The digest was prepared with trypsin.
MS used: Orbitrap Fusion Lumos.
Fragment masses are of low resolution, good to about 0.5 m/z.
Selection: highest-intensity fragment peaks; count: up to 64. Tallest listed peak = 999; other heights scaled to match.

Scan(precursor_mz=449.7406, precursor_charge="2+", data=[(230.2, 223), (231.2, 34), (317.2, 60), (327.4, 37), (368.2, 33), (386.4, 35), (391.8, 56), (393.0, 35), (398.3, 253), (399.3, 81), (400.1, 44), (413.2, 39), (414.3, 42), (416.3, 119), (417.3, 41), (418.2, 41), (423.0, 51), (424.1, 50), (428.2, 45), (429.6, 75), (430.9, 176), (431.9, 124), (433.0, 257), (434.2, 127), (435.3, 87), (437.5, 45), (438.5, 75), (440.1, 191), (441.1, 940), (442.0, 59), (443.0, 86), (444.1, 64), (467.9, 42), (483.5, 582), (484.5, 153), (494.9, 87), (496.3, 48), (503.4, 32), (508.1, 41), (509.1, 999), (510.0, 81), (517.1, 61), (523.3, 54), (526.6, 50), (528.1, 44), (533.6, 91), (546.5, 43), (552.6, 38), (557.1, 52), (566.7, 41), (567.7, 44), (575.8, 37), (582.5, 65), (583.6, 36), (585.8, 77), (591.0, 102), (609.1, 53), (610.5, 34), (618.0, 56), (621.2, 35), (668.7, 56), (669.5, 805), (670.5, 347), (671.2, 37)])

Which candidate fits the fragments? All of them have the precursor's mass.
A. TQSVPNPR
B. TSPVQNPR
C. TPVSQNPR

Candidate A.

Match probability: 98%
Marked peaks:
b2 230.2
b3 317.2
y3 386.4
b4-H2O 398.3
b4 416.3
b4 isotope 417.3
precursor-H2O 2+ 441.1
y4 483.5
y4 isotope 484.5
b6-NH3 610.5
y6 669.5
y6 isotope 670.5